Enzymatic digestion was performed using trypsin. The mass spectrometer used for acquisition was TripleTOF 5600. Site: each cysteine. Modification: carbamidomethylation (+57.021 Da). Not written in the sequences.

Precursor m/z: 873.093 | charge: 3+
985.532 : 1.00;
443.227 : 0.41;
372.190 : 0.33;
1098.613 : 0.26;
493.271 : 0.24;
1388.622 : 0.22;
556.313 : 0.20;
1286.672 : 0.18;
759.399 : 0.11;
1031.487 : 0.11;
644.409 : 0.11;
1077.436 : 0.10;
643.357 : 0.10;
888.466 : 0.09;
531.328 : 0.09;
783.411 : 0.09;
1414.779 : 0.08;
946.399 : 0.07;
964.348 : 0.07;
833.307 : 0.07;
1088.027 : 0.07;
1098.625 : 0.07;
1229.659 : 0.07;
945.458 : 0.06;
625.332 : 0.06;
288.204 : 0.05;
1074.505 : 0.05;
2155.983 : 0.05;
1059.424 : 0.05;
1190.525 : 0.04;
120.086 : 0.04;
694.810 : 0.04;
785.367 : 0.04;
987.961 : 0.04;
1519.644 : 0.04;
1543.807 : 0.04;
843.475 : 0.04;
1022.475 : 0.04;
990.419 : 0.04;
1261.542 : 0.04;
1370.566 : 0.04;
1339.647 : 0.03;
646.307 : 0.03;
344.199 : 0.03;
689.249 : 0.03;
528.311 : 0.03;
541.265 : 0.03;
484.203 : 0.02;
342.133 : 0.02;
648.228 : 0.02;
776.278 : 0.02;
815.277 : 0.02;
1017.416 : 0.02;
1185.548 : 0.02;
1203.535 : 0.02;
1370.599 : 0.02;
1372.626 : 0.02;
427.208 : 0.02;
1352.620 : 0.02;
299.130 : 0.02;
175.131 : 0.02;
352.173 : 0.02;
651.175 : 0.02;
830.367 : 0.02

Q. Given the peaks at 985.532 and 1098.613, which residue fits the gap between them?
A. They sit 113.081 apart, and that matches leucine or isoleucine (L/I) (residue mass 113.084).

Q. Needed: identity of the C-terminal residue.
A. R = arginine.

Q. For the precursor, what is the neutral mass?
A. By the relation M = (m/z − 1.00728) × 3, M is 2616.257 Da.

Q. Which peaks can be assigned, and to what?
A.
y2: 288.204
a3: 344.199
b3: 372.190
b4: 443.227
y9 2+: 493.271
y5: 531.328
b5: 556.313
b6-H2O: 625.332
b6: 643.357
y6: 644.409
b7-H2O: 785.367
y8: 888.466
b9: 945.458
y9: 985.532
y18 2+: 987.961
y19-H2O 2+: 1022.475
y19 2+: 1031.487
b10: 1074.505
y20 2+: 1088.027
y10: 1098.613
b11-H2O: 1185.548
b11: 1203.535
y11: 1229.659
y12: 1286.672
b13-H2O: 1370.599
b13: 1388.622
b14: 1519.644
y14: 1543.807
b20-H2O: 2155.983

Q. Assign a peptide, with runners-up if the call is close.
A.
1. [-17.0265]-QLFALSCAAEEQGMLPEDLSGVIR: confident, 99%